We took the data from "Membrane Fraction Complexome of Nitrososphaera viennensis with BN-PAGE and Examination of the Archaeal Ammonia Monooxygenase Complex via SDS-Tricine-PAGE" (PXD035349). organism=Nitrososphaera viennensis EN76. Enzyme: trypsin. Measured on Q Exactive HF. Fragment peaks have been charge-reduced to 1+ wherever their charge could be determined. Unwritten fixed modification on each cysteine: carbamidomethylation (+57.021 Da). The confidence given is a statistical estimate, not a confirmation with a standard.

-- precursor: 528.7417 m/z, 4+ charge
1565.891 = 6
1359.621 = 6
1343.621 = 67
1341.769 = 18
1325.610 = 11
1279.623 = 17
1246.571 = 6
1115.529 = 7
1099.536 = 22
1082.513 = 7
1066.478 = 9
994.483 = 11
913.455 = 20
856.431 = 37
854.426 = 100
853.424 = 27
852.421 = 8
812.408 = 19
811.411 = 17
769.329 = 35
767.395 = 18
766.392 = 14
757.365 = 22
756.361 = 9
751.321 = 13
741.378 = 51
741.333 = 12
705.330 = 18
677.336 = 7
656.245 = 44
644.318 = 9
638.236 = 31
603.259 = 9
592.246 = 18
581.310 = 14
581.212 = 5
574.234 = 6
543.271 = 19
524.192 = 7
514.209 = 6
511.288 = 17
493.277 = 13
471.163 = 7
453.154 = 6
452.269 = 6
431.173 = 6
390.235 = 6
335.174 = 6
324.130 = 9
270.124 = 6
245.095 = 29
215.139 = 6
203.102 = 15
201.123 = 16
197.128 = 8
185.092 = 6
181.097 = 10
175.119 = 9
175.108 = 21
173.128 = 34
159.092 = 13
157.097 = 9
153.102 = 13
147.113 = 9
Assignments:
1343.621  y12
741.378  y7
656.245  b7
769.329  b8
638.236  b7-H2O
245.095  internal-PM[+15.9949]
757.365  y14(2+)
1099.536  y10
913.455  y9
543.271  y5
812.408  y8
592.246  b7-CH4SO
705.330  b8-CH4SO
1279.623  y12-CH4SO
159.092  imm(W)
751.321  b8-H2O
741.333  a8
1325.610  y12-H2O
603.259  internal-PM[+15.9949]WTA
644.318  y6
147.113  y1
324.130  b3
524.192  b5-H2O
1082.513  y10-NH3
471.163  b4
453.154  b4-H2O
1246.571  y11
335.174  y3
431.173  internal-PM[+15.9949]W
581.212  b6-H2O
Proposed peptide: EGHM[+15.9949]AGGIPM[+15.9949]WTAPTHAGMK (good)
PTMs: oxidation on M4 and oxidation on M10
Explained intensity: 51%
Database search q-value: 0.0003
Protein match: NADH-quinone oxidoreductase subunit L (nuoL, A0A060HJE3)
Location: 180-199
Organism: Nitrososphaera viennensis
Neutral mass: 2110.938 Da